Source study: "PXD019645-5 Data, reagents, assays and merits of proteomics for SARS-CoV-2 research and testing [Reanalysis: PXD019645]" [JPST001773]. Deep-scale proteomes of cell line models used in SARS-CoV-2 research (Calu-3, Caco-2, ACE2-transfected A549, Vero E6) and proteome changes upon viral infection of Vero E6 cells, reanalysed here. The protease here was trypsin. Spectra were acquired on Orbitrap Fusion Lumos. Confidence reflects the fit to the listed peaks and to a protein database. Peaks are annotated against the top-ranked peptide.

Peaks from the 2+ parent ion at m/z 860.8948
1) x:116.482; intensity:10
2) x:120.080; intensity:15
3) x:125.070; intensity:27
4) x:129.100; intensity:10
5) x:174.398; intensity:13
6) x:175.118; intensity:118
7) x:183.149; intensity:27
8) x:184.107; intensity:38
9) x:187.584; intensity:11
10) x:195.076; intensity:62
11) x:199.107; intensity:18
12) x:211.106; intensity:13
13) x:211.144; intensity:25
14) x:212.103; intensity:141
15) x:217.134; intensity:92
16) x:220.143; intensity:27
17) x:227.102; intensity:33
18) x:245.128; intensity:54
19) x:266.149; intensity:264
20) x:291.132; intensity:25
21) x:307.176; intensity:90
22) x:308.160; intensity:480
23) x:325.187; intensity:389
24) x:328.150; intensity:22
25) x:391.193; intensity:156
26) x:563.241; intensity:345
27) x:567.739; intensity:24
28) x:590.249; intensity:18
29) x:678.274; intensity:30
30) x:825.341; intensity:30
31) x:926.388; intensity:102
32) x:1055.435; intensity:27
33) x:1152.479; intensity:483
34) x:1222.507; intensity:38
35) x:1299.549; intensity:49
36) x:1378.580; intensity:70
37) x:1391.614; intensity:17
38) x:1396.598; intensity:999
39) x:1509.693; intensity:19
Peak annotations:
y12	1396.598
y10	1152.479
b3-NH3	308.160
b3	325.187
y5	563.241
y3	391.193
b2	212.103
y1	175.118
y8	926.388
internal-PF-CO	217.134
b3-H2O	307.176
y12-H2O	1378.580
b2-NH3	195.076
internal-PF	245.128
y11	1299.549
a2	184.107
internal-PE	227.102
y7	825.341
y6	678.274
internal-PI-CO	183.149
y9	1055.435
internal-PI	211.144
y10-H2O 2+	567.739
internal-PET	328.150
y13	1509.693
internal-PETFD	590.249
internal-PE-CO	199.107
imm(F)	120.080
Candidate sequences:
- NPIPFPETFDGDTDR (confidence 0.99)
Modified residues: none; Formula: C76H109N19O27; Precursor mass error: +0.6 ppm; Matched intensity: 90%; Precursor neutral mass: 1719.775 Da; Order taken from the database: N1-P2, G11-D12, T13-D14